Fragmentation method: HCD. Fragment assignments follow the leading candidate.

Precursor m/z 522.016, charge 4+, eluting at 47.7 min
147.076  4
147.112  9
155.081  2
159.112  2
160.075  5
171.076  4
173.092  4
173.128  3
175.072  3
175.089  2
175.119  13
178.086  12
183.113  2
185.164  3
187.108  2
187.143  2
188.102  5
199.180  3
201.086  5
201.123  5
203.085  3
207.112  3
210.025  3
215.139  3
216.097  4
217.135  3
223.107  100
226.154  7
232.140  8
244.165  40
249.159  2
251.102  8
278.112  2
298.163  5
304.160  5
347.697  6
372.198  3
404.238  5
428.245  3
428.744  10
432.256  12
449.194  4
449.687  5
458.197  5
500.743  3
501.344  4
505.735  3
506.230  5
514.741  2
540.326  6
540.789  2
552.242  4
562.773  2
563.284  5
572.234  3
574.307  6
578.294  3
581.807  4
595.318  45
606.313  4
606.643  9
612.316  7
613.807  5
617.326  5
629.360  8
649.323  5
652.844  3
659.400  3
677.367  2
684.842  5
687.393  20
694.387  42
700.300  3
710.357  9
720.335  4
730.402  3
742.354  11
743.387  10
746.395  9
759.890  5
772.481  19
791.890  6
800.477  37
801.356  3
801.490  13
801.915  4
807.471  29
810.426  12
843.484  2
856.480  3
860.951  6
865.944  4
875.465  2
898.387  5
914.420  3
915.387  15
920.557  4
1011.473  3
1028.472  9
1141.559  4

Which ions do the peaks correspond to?
| m/z | ion |
|---|---|
| 223.107 | a2 |
| 595.318 | y4 |
| 694.387 | y5 |
| 807.471 | y6 |
| 175.119 | y1 |
| 432.256 | y3 |
| 810.426 | y13^2 |
| 746.395 | y12^2 |
| 251.102 | b2 |
| 612.316 | y15^3 |
| 860.951 | y14^2 |
| 574.307 | y14^3 |
| 347.697 | y5^2 |
| 304.160 | y2 |
| 298.163 | y4^2 |
| 404.238 | y6^2 |
| 188.102 | NT-CO internal |
| 920.557 | y7 |
| 801.915 | y13-NH3^2 |
| 216.097 | NT internal |
| 578.294 | y4-NH3 |
| 677.367 | y5-NH3 |
| 278.112 | YN internal |

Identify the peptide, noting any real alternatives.
SYNTQGRDNELLVYKER
P(correct): 99%

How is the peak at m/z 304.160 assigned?
The signal at m/z 304.160 corresponds to y2, namely the last 2 residues (ER), charge 1+.